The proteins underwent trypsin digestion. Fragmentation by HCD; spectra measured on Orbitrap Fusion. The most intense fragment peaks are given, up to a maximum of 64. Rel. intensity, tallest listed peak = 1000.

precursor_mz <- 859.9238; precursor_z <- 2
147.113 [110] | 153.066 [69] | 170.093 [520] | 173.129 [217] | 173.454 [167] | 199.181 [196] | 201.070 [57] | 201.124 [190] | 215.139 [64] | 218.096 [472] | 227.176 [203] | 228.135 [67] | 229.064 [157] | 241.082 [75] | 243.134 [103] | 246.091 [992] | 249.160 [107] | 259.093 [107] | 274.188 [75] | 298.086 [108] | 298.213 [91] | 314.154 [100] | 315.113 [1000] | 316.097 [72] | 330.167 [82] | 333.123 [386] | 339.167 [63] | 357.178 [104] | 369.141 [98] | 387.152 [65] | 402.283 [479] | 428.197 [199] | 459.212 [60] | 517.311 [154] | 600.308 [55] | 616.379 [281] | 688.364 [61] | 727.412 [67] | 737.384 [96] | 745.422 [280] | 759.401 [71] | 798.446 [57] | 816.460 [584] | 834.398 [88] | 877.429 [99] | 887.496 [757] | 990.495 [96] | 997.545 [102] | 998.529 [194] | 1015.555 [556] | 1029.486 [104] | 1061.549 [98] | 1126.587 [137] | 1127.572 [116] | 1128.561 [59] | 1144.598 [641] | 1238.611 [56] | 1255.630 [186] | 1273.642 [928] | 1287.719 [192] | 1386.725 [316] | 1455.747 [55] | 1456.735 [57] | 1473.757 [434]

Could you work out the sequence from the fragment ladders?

Charge 2+ and m/z 859.9238 put the neutral mass of the precursor at 1717.833 Da.

y ions, from the C-terminus, starting at water plus a proton (19.018):
y1 147.113: +128.095 = K
y3 402.283: +255.170 = a gap that fits R + V (order open)
y4 517.311: +115.028 = D
y5 616.379: +99.068 = V
y6 745.422: +129.043 = E
y7 816.460: +71.038 = A
y8 887.496: +71.036 = A
y9 1015.555: +128.059 = Q
y10 1144.598: +129.043 = E
y11 1273.642: +129.044 = E
y12 1386.725: +113.083 = L/I
y13 1473.757: +87.032 = S
Going from the last y ion to the whole peptide (MH+): 245.08 = a gap that fits M + N (order open)

Here is the b series, read from the N-terminus and starting from a proton (1.007):
b2 246.091: +245.084 = a gap that fits M + N (order open)
b3 333.123: +87.032 = S

The steps fix [245.084]SLEEQAAEVD[255.170]K, where a mass stands for residues that they leave open. L stands for leucine or isoleucine, which have the same mass.

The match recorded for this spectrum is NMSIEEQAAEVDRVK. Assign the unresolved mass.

245.084: NM, 245.083 by calculation
255.170: RV, 255.170 by calculation
Whole peptide: calculated 1717.830 Da, measured 1717.833.

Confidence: 99%
Interpreted peaks: [(315.113, "b3-H2O"), (246.091, "b2"), (1273.642, "y11"), (887.496, "y8"), (1144.598, "y10"), (816.460, "y7"), (1015.555, "y9"), (402.283, "y3"), (218.096, "a2"), (1473.757, "y13"), (333.123, "b3"), (1386.725, "y12"), (616.379, "y5"), (745.422, "y6"), (173.129, "SI-CO internal"), (428.197, "b4-H2O"), (998.529, "y9-NH3"), (201.124, "SI internal"), (1255.630, "y11-H2O"), (229.064, "b2-NH3"), (517.311, "y4"), (1126.587, "y10-H2O"), (1127.572, "y10-NH3"), (147.113, "y1"), (259.093, "EE internal"), (243.134, "IE internal"), (997.545, "y9-H2O"), (369.141, "EEQ-H2O internal"), (737.384, "y13++"), (330.167, "SIE internal"), (241.082, "EE-H2O internal"), (316.097, "b3-NH3"), (727.412, "y6-H2O"), (387.152, "EEQ internal"), (215.139, "IE-CO internal"), (459.212, "SIEE internal"), (1456.735, "y13-NH3"), (798.446, "y7-H2O"), (1455.747, "y13-H2O")]